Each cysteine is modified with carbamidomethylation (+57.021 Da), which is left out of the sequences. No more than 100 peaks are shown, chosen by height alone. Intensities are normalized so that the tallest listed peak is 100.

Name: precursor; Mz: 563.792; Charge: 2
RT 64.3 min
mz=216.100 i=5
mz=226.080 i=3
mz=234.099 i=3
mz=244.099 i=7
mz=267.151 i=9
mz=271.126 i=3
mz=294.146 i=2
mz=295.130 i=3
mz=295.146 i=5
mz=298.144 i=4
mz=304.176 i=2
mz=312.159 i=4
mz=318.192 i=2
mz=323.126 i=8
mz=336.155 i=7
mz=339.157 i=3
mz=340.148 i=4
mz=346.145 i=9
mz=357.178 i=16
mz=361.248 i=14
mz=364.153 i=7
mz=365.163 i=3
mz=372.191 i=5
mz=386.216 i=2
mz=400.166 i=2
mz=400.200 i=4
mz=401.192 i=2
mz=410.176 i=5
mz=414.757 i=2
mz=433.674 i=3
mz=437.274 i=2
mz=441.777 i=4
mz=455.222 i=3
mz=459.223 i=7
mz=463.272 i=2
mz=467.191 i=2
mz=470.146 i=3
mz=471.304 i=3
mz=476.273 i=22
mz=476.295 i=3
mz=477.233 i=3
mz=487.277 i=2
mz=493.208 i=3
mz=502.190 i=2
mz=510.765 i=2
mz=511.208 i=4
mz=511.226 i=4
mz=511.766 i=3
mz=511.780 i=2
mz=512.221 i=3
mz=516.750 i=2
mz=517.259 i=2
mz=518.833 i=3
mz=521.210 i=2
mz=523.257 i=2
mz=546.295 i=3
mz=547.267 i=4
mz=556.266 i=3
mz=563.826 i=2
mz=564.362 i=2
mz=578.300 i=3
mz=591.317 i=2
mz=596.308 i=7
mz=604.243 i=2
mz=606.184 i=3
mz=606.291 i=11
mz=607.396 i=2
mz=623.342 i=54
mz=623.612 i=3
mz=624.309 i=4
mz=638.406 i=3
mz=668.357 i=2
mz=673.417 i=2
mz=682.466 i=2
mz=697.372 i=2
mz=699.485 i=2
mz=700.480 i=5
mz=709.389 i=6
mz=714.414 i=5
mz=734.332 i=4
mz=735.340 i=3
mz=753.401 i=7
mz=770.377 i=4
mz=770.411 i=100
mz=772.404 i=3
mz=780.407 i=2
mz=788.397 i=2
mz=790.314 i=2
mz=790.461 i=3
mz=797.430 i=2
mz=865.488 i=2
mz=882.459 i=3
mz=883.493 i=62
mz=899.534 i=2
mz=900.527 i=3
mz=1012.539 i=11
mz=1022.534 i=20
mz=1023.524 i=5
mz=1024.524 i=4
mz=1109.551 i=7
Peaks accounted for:
y3	361.248
y4	476.273
y5	623.342
y6	770.411
y7	883.493
y8	1012.539
b3	357.178
y7-H2O	865.488
b2-H2O	226.080
b3-NH3	340.148
a2	216.100
internal FF-CO	267.151
internal FF	295.146
internal FDT	364.153
internal FDTL	477.233
internal LFFD	523.257
First choice: NELFFDTLK
Estimated confidence: about even, 50%
Runners-up: NEIFFDTLK (about even, 50%)
These differ only by I and L, which have the same mass.
Neutral mass: 1125.569 Da

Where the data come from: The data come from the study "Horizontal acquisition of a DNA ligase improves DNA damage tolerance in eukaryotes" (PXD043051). Sample from Adineta vaga. Conditions of this sample: material: whole animal soluble protein extract. Cleavage enzyme: trypsin. Instrument = timsTOF Pro.